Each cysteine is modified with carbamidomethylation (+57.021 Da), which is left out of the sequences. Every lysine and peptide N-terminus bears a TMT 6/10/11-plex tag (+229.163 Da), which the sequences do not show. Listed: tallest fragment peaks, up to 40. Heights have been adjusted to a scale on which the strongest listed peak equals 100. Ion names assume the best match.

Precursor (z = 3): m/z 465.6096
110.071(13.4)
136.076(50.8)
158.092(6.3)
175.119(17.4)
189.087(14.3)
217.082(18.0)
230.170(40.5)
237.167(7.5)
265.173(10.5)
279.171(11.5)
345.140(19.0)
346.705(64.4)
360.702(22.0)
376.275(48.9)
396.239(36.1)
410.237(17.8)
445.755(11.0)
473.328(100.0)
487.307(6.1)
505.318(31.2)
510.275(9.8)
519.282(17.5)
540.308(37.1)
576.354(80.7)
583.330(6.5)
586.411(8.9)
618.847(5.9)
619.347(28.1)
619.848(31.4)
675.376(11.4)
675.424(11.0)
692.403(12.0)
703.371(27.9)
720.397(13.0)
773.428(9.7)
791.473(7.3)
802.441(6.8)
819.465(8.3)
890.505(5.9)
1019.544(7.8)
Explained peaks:
136.076	imm Y
230.170	cleaved tag
279.171	b3++
360.702	b4++
376.275	y1
410.237	b5++
445.755	b6++
487.307	y2-H2O
505.318	y2
510.275	b7++
540.308	b3-NH3
576.354	y3
675.424	y4
692.403	a4
703.371	b4-NH3
720.397	b4
791.473	a5
802.441	b5-NH3
819.465	b5
890.505	b6
1019.544	b7
Suggested sequence: RGNYVAEK
Confidence: 0.99
Theoretical neutral mass: 1393.8083 Da; Share of listed intensity explained: 52%; Bonds covered: 5 of 7; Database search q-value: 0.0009; Stretches of unproven order: R1-N3

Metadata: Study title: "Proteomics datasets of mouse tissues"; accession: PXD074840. Biological source: Mus musculus. Sample details: strain: C57BL/6N; sex: male and female mixed in TMT set. The enzyme used for digestion was trypsin. Which instrument and fragmentation? Orbitrap Exploris 240 and HCD.